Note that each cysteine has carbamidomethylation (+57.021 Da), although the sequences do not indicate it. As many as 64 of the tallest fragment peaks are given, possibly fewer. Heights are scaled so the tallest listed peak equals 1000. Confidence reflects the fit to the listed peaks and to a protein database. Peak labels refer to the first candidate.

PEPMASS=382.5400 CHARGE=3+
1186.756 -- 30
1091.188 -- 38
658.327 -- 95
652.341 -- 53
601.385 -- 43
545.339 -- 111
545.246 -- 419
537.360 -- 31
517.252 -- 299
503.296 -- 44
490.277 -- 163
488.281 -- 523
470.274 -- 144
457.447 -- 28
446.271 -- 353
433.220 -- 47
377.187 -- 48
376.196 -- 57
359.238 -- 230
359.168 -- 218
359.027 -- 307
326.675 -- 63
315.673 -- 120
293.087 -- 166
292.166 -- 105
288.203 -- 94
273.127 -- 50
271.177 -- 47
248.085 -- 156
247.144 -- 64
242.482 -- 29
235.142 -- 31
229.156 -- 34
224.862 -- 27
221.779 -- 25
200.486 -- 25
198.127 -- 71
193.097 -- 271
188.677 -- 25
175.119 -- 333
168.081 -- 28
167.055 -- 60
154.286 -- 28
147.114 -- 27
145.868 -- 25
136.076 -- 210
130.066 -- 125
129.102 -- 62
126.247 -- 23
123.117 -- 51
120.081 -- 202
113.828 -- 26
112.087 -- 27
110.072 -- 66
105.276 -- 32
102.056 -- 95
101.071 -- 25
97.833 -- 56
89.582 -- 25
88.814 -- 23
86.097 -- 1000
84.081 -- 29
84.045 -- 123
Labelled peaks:
175.119  y1 +R
288.203  y2 +I
359.238  y3 +A
488.281  y4 +E
359.168  b3 +SRD
545.246  b4 +W
273.127  b4++
658.327  b5 +L
271.177  y2-NH3
470.274  y4-H2O
517.252  a4
84.045  imm. E-H2O
86.097  imm. L/I
102.056  imm. E
112.087  imm. R-NH3
Rank 1: SRDWLEAIR [confident, 99%]
Explained intensity: 50%
Observed mass: 1144.598 Da
Order not shown by the fragments: S1-D3

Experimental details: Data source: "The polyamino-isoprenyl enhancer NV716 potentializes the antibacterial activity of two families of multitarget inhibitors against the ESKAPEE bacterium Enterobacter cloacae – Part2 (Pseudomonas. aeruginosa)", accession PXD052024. Species: Pseudomonas aeruginosa BWHPSA046. The digestion used trypsin. Instrument | Q Exactive Plus. Peaks come from MaxQuant's processed lists, in which most multiply charged fragments are given as 1+.